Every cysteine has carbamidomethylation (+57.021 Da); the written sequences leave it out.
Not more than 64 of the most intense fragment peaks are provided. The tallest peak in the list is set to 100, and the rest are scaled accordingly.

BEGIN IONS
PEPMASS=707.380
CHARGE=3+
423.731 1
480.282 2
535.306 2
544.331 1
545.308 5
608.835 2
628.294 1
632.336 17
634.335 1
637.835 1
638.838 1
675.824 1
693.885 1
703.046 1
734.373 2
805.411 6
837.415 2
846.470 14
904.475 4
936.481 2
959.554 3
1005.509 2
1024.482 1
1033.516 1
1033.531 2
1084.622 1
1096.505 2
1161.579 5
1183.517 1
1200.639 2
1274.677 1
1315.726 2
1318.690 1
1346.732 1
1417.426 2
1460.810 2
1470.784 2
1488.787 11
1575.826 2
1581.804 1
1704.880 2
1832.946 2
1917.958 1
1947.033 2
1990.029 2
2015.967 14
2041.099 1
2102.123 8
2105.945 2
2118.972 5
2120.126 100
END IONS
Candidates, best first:
1. LKEYEAAVEQLK[+86.0368]SEQIR 90%
Bonds covered: 10 of 16; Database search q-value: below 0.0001; Order not fixed by the main ion series: L1-A6, I16-R17
Assigned peaks: 545.308 is y(4); 632.336 is y(5); 846.470 is y(6); 423.731 is y(6)²⁺; 959.554 is y(7); 480.282 is y(7)²⁺; 608.835 is y(9)²⁺; 1315.726 is y(10); 693.885 is y(11)²⁺; 734.373 is b(6); 805.411 is b(7); 904.475 is b(8); 1033.516 is b(9); 1161.579 is b(10); 1274.677 is b(11); 637.835 is b(11)²⁺; 1488.787 is b(12); 1575.826 is b(13); 1704.880 is b(14); 1832.946 is b(15); 535.306 is y(8)-H2O²⁺; 1990.029 is y(16)-NH3; 1470.784 is b(12)-H2O; 1460.810 is a(12); 2120.126 is precursor

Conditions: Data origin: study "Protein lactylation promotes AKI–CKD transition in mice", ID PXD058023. Sampled organism(s): Mus musculus. Experimental condition: material: kidney. Digestion enzyme: trypsin. Acquired on timsTOF Pro. Note that fragments of known charge are reported as if singly charged.